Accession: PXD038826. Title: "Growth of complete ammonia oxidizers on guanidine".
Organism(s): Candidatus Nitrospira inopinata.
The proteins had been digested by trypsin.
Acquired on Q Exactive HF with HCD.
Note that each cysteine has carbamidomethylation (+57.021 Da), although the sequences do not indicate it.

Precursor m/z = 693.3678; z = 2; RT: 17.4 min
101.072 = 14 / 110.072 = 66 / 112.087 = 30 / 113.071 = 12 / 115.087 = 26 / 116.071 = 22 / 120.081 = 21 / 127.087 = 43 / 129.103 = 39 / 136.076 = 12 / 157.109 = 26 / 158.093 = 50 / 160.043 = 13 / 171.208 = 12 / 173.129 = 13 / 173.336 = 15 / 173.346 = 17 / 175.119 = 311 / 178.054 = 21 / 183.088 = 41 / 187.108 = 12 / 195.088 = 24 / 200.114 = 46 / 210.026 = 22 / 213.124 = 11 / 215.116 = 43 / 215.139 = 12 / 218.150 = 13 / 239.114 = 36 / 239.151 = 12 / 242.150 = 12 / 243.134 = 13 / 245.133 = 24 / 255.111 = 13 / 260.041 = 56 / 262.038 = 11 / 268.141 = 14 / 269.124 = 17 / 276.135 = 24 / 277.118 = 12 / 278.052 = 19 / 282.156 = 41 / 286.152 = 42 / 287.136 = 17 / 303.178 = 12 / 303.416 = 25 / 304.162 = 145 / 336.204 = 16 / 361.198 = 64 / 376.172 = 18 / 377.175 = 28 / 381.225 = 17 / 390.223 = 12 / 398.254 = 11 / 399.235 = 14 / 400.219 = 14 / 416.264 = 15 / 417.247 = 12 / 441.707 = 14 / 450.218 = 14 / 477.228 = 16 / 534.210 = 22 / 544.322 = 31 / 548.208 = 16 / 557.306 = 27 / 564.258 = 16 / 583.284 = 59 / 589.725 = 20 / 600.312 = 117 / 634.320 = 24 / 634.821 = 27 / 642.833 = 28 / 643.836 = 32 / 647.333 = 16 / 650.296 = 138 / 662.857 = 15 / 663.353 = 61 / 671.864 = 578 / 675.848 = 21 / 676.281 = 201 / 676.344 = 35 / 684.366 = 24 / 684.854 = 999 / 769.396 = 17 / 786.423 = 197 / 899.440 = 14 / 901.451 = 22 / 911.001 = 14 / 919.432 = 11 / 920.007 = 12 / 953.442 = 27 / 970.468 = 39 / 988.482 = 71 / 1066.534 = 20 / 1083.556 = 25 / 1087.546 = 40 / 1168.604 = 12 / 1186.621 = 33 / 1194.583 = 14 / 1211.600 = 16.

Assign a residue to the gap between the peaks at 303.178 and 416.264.
For a gap of 113.086, the match is leucine or isoleucine (L/I), with residue mass 113.084.

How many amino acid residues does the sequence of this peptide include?
12 residues in total.

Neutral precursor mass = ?
1384.721 Da, found by subtracting 1.00728 from the m/z and multiplying the difference by 2.

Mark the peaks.
imm Q	101.072
imm R-NH3	112.087
y1-H2O	157.109
y1-NH3	158.093
y1	175.119
internal VS	187.108
b1	200.114
internal LQ	242.150
b2-NH3	282.156
y2-NH3	286.152
y2	303.178
b3-NH3	381.225
b3	398.254
y3-NH3	399.235
y3	416.264
b8-NH3++	441.707
b8++	450.218
b9-NH3++	477.228
y5	544.322
b5-NH3	583.284
b5	600.312
precursor-H2O++	684.366
precursor-NH3++	684.854
y7-NH3	769.396
y7	786.423
b8	899.440
y8	901.451
b9-NH3	953.442
b9	970.468
y9	988.482
b10-NH3	1066.534
b10	1083.556
y10	1087.546
y11-H2O	1168.604
y11	1186.621
b11-NH3	1194.583

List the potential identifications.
{"[Carbamyl]-RVVSDNQGALQR": "probable, 85%", "anything else": "outside chance, 15%"}

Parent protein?
3-deoxy-D-manno-octulosonic acid transferase (waaA, A0A0S4L249), residues 405 to 416.

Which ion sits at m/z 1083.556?
Assignment for m/z 1083.556: b10, i.e. the first 10 residues (RVVSDNQGAL), charge 1+.

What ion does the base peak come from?
m/z 684.854 is labelled precursor-NH3++, which refers to the whole peptide after loss of ammonia.